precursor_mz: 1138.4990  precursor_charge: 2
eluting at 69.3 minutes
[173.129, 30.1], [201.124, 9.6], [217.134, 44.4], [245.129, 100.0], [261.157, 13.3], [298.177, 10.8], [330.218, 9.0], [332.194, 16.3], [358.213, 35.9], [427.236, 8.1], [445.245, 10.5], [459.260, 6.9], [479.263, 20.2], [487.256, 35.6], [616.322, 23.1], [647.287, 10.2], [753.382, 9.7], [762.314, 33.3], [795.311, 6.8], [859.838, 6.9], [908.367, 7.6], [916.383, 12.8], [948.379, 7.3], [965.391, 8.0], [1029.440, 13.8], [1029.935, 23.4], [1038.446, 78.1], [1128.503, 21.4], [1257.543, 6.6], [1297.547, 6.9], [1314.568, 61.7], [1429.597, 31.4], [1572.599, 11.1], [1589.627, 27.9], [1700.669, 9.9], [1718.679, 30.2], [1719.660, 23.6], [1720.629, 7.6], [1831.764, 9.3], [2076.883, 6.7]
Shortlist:
- SIPFIEC(+57.02)N(+0.98)GEGGTC(+57.02)HHFANK, firm
Neutral mass: 2274.983 Da
Identified fragments:
[173.129, 30.1] "a2", [201.124, 9.6] "b2", [217.134, 44.4] "int(PF-CO)", [245.129, 100.0] "int(PF)", [261.157, 13.3] "y2", [298.177, 10.8] "b3", [330.218, 9.0] "n/a", [332.194, 16.3] "y3", [358.213, 35.9] "int(IPF)", [427.236, 8.1] "b4-H2O", [445.245, 10.5] "b4", [459.260, 6.9] "n/a", [479.263, 20.2] "y4", [487.256, 35.6] "int(PFIE)", [616.322, 23.1] "y5", [647.287, 10.2] "int(PFIEC(+57.02))", [753.382, 9.7] "y6", [762.314, 33.3] "int(PFIEC(+57.02)N(+0.98))", [795.311, 6.8] "y14²⁺", [859.838, 6.9] "y15²⁺", [908.367, 7.6] "n/a", [916.383, 12.8] "y16²⁺", [948.379, 7.3] "n/a", [965.391, 8.0] "n/a", [1029.440, 13.8] "y18-H2O²⁺", [1029.935, 23.4] "y18-NH3²⁺", [1038.446, 78.1] "y18²⁺", [1128.503, 21.4] "y10", [1257.543, 6.6] "y11", [1297.547, 6.9] "y12-NH3", [1314.568, 61.7] "y12", [1429.597, 31.4] "y13", [1572.599, 11.1] "y14-NH3", [1589.627, 27.9] "y14", [1700.669, 9.9] "y15-H2O", [1718.679, 30.2] "y15", [1719.660, 23.6] "n/a", [1720.629, 7.6] "n/a", [1831.764, 9.3] "y16", [2076.883, 6.7] "n/a"

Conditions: Sample source (organism): Bombyx mori. Sample details: material: whole animal; time: pupa, day 3 post-pupation; stage: pupa. The sample was digested using trypsin. Measured on Orbitrap Exploris 480 (HCD).